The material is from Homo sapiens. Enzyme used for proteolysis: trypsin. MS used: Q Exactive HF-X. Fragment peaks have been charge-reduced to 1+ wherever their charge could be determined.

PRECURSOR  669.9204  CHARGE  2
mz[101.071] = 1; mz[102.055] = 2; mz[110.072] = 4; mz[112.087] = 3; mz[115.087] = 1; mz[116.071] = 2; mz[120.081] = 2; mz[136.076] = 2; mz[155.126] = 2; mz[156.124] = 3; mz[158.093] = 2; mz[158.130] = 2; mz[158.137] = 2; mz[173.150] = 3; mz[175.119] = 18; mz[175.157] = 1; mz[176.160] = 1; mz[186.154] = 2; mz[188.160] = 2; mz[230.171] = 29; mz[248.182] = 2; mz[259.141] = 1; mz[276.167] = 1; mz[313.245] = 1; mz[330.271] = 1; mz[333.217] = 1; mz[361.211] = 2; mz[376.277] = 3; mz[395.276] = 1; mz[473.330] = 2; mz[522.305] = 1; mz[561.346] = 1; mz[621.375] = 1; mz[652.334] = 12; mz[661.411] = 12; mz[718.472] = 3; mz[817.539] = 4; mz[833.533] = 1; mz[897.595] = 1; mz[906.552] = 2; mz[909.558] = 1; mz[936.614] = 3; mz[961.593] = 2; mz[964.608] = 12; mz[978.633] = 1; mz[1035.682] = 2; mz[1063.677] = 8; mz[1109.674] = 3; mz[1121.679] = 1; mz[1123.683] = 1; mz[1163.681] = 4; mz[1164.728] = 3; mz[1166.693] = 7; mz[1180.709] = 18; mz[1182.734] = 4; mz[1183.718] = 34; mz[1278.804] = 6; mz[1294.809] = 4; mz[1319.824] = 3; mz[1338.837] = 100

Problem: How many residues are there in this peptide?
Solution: Peptide length = 7 residues.

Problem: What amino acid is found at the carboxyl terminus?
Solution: Residue: arginine (R).

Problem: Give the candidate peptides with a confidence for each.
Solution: [TMT6plex]-MK[TMT6plex]VFVTR (99%)

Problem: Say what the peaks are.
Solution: 1338.837 = precursor | 230.171 = whole tag | 175.119 = y1 | 661.411 = precursor-NH3 2+ | 964.608 = b4 | 1063.677 = b5 | 817.539 = b3 | 112.087 = immonium R-NH3 | 718.472 = b2 | 936.614 = a4 | 1164.728 = b6 | 158.093 = y1-NH3 | 1035.682 = a5 | 361.211 = b1 | 120.081 = immonium F | 276.167 = y2 | 333.217 = a1 | 621.375 = y5 | 978.633 = y6 | 522.305 = y4 | 259.141 = y2-NH3

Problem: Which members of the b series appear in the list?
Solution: b1, b2, b3, b4, b5 and b6.

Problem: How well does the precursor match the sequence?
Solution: Theory gives m/z 669.9202; the error is then +0.3 ppm.

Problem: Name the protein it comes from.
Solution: Glyoxylate reductase/hydroxypyruvate reductase (GRHPR, Q9UBQ7), residues 7 to 13.